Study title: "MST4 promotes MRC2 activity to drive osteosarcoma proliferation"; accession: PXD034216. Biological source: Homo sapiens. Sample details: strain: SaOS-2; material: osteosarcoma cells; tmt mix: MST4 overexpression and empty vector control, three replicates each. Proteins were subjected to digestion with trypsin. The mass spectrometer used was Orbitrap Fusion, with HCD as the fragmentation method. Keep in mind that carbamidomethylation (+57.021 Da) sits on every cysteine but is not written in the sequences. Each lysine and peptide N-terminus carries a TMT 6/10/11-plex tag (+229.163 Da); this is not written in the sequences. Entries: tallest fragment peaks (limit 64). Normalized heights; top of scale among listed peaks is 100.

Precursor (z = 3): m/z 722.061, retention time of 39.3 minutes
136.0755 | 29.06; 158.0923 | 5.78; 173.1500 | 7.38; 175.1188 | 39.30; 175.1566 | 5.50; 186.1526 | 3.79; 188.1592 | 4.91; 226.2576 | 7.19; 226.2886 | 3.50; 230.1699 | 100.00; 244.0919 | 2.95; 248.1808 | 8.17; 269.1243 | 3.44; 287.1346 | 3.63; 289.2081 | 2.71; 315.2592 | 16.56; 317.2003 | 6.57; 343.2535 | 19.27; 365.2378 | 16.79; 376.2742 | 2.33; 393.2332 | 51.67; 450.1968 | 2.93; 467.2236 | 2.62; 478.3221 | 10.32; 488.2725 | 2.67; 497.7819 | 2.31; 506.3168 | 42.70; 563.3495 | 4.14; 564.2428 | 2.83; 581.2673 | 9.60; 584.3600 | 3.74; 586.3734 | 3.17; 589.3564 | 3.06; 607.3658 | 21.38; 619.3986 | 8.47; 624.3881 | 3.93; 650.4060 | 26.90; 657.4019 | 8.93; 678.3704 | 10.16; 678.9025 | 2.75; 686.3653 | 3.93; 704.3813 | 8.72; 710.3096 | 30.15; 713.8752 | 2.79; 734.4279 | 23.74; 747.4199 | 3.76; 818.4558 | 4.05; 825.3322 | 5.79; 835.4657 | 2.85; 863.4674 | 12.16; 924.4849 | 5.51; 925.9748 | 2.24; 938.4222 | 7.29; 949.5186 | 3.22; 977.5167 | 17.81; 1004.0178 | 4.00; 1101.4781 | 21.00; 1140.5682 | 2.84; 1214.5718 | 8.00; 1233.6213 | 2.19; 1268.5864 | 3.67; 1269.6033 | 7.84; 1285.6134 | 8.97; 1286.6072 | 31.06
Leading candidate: SPGLYAIEEGEQEKR (confidence 90%)
Monoisotopic mass: 2163.1577 Da | Backbone bonds with an ion: 7 of 14 | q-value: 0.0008 | Observed mass: 2163.161 Da
Annotated peaks: imm Y 136.0755, y(1)-NH3 158.0923, y(1) 175.1188, whole tag 230.1699, a(1) 289.2081, b(1) 317.2003, y(6)^2+ 488.2725, b(4) 584.3600, b(5) 747.4199, b(6) 818.4558, y(14)^2+ 924.4849, y(8) 1233.6213